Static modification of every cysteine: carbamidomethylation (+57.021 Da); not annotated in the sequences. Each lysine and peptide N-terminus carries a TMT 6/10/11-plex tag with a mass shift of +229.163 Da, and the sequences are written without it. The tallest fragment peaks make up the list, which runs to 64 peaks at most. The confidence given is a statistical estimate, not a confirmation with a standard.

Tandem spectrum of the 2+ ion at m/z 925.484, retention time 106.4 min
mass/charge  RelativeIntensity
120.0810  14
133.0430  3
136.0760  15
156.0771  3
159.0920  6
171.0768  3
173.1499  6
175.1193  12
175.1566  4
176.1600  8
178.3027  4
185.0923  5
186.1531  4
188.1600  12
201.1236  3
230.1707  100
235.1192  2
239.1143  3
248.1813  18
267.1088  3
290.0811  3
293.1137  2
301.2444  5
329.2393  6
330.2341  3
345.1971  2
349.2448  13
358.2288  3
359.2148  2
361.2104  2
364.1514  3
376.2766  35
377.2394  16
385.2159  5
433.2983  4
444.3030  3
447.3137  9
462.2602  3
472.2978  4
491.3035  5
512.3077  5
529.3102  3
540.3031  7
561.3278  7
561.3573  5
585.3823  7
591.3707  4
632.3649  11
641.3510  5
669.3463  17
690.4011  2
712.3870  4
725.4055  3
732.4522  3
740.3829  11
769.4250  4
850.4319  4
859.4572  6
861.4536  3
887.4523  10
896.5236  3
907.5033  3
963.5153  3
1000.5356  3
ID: FYEAFICENAK
Confidence in the match: 99%
PTMs: only the fixed ones
Molecular formula: C80[13C]8H130N16[15N]2O23S
Explained intensity: 60%
Bonds covered: 10 of 10
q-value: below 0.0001
Taxon: Mus musculus
Interpreted peaks:
120.0810 imm F
133.0430 imm C(cam)
136.0760 imm Y
230.1707 cleaved tag
349.2448 a1
364.1514 int(YEA)
376.2766 y1
377.2394 b1
447.3137 y2
512.3077 a2
540.3031 b2
561.3573 y3
641.3510 a3
669.3463 b3
690.4011 y4
712.3870 a4
740.3829 b4
850.4319 y5
859.4572 a5
887.4523 b5
963.5153 y6
1000.5356 b6

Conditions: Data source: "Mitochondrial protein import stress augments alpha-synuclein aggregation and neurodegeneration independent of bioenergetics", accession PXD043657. Material from Mus musculus was analysed. Experimental condition: material: spinal cord, Triton X-100 insoluble fraction; extract: 0.5% Triton X-100 insoluble fraction. For digestion, trypsin was used. The data come from Orbitrap Fusion Lumos.